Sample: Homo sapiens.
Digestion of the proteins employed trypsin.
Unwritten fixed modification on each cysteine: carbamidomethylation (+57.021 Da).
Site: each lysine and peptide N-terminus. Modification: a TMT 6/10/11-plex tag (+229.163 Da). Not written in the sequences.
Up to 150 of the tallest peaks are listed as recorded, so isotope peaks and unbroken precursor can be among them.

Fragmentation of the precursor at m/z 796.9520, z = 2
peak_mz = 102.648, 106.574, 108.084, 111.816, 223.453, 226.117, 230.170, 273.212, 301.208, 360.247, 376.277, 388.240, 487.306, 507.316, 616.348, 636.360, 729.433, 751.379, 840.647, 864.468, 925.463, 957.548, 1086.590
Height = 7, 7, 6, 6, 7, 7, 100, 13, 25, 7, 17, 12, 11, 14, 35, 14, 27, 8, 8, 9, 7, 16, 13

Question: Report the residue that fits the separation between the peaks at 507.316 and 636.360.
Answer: A gap of 129.044 fits glutamate (E), residue mass 129.043.

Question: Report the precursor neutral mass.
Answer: Taking the proton mass 1.00728 off the m/z and then multiplying by 2 gives 1591.889 Da.

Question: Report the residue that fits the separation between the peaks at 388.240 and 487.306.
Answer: The peaks are 99.066 apart, matching valine (V) with residue mass 99.068.

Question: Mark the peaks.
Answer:
376.28,y(1) +K
507.32,y(2) +M
636.36,y(3) +E
751.38,y(4) +D
864.47,y(5) +L
301.21,b(1) +A
388.24,b(2) +S
487.31,b(3) +V
616.35,b(4) +E
729.43,b(5) +L
957.55,b(7) +LD
1086.59,b(8) +E
273.21,a(1)
360.25,a(2)
230.17,whole tag

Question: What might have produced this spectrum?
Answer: ASVELLDEMK (firm, 99%)